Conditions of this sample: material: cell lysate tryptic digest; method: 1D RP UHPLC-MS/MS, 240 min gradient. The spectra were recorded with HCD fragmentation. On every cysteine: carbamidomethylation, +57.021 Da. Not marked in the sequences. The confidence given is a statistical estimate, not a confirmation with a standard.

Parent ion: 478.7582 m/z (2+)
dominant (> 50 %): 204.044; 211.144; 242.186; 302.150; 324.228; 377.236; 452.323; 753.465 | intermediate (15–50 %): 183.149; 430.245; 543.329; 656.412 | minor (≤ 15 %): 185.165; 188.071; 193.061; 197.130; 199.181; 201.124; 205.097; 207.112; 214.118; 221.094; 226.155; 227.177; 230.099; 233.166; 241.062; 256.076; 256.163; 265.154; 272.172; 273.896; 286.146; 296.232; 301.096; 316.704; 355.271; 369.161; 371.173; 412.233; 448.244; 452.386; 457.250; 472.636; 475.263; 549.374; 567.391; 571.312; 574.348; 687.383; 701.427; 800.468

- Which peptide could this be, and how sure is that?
  [Carbamyl]-CPLLKPW - very strong

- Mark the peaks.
  m/z 302.150: y2
m/z 211.144: internal-PL
m/z 324.228: internal-PLL
m/z 204.044: b1
m/z 377.236: y6++
m/z 242.186: internal-LK
m/z 753.465: y6
m/z 452.323: internal-PLLK
m/z 183.149: internal-PL-CO
m/z 430.245: y3
m/z 543.329: y4
m/z 656.412: y5
m/z 199.181: internal-LL-CO
m/z 226.155: internal-KP
m/z 549.374: internal-PLLKP
m/z 205.097: y1
m/z 355.271: internal-LLK
m/z 412.233: y3-H2O
m/z 227.177: internal-LL
m/z 301.096: b2

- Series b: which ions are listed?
  b1 and b2.